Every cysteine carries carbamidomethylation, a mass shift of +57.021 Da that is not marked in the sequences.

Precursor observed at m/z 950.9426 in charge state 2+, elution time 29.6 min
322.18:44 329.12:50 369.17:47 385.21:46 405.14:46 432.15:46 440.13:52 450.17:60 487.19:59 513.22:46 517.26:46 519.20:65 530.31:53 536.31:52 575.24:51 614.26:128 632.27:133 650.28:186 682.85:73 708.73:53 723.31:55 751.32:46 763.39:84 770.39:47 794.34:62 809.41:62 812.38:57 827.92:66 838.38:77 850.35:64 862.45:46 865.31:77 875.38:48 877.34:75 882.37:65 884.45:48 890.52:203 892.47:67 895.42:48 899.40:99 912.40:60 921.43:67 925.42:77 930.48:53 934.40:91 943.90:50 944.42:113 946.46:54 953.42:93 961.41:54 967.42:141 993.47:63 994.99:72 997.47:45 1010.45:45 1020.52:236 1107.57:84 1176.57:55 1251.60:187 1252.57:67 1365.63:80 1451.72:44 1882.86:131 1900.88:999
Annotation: 322.18: y2 | 763.39: y6 | 862.45: y7 | 1020.52: y9 | 1107.57: y10 | 1251.60: y12 | 682.85: y13^2 | 1451.72: y14 | 450.17: b4 | 650.28: b6 | 794.34: b8 | 1252.57: b13 | 1176.57: y11-H2O | 432.15: b4-H2O | 632.27: b6-H2O | 934.40: b10-H2O | 1900.88: precursor
Suggested sequence: SCTTSIGSSASVNNNVFR, probability 99%
Modified residues: only the fixed ones | Molecular formula: C76H125N25O30S | Monoisotopic mass: 1899.8745 Da | Precursor error: -2.0 ppm | Intensity explained: 44% | Backbone bonds with an ion: 9 of 17 | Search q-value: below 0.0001 | Protein match: Surface antigen BspA-like (Fjoh_3983, A5FCS8) | Residues: 324-341 | Organism: Flavobacterium johnsoniae | Residues the ladder does not order: S1-T4, G7-S8, A10-S11, N14-V16, F17-R18

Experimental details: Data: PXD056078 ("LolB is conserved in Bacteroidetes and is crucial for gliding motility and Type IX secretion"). Sample origin: Flavobacterium johnsoniae. The proteins had been digested by trypsin. The mass spectrometer was timsTOF Pro.